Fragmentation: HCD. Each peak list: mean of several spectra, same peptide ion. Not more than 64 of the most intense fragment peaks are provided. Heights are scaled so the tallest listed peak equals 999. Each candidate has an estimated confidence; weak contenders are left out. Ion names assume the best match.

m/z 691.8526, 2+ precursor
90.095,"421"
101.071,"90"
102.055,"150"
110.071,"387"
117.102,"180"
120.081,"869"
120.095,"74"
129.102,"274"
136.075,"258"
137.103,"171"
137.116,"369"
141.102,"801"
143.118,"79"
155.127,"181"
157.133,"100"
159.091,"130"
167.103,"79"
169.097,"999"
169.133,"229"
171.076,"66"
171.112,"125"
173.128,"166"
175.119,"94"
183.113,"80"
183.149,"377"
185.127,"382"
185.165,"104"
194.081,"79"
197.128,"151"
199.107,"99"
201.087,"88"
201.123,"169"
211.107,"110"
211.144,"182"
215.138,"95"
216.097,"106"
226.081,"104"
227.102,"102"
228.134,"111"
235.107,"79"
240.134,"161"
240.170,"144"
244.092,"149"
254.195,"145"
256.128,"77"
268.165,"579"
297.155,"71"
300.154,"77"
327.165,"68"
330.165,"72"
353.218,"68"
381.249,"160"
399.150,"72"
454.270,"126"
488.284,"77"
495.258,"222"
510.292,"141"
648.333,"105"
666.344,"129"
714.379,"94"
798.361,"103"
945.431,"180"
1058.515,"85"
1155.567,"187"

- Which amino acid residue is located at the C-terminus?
  Arginine, symbol R.

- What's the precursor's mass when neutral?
  1381.691 Da, where the mass equals 2 times (m/z − 1.00728).

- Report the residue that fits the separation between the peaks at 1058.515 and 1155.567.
  It works out to 97.052, which fits proline (P) (residue mass 97.053).

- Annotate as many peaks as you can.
  185.13 y(1) +R[+10.0083]
495.26 y(3) +FY
798.36 y(6) +STD
945.43 y(7) +F
1058.52 y(8) +L
1155.57 y(9) +P
228.13 b(2) +VQ
211.11 b(2)-17
101.07 imm. Q
120.08 imm. F
136.08 imm. Y

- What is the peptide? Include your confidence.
  VQPLFSTDFYR[+10.0083], firm

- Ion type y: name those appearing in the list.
  y1, y3, y6, y7, y8 and y9.

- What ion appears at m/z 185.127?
  The peak at m/z 185.127 is y(1): the last residue (R), charge 1+.

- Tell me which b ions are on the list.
  b2.

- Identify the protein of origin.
  Inorganic triphosphatase (ygiF, P30871), residues 116 to 126.